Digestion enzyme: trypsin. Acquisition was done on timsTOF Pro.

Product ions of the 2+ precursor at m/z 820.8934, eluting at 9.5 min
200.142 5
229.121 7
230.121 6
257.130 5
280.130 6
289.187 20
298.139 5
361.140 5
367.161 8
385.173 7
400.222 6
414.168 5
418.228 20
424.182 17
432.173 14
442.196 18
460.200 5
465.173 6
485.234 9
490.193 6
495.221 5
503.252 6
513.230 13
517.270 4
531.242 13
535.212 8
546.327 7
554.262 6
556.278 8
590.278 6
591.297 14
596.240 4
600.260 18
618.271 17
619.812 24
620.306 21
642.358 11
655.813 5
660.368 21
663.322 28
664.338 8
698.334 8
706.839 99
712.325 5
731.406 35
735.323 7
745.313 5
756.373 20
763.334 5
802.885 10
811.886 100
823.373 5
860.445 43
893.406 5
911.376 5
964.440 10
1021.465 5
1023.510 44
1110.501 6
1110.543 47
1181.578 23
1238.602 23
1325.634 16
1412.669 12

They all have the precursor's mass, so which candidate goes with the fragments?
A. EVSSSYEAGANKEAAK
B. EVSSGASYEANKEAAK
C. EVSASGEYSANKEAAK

The answer is B, EVSSGASYEANKEAAK. How many b and y ions match? 14 for A, 22 for B and 14 for C.

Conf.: 99%
Annotation: 200.142 -> y(2)-H2O, 229.121 -> b(2), 289.187 -> y(3), 298.139 -> b(3)-H2O, 385.173 -> b(4)-H2O, 400.222 -> y(4)-H2O, 418.228 -> y(4), 442.196 -> b(5)-H2O, 460.200 -> b(5), 503.252 -> y(9)-H2O++, 513.230 -> b(6)-H2O, 531.242 -> b(6), 546.327 -> y(5), 590.278 -> a(7), 591.297 -> y(11)++, 600.260 -> b(7)-H2O, 618.271 -> b(7), 619.812 -> y(12)++, 642.358 -> y(6)-H2O, 660.368 -> y(6), 663.322 -> y(13)++, 698.334 -> y(14)-NH3++, 706.839 -> y(14)++, 712.325 -> b(14)++, 731.406 -> y(7), 756.373 -> y(15)++, 763.334 -> b(8)-H2O, 811.886 -> precursor-H2O++, 860.445 -> y(8), 1023.510 -> y(9), 1110.543 -> y(10), 1181.578 -> y(11), 1238.602 -> y(12), 1325.634 -> y(13), 1412.669 -> y(14)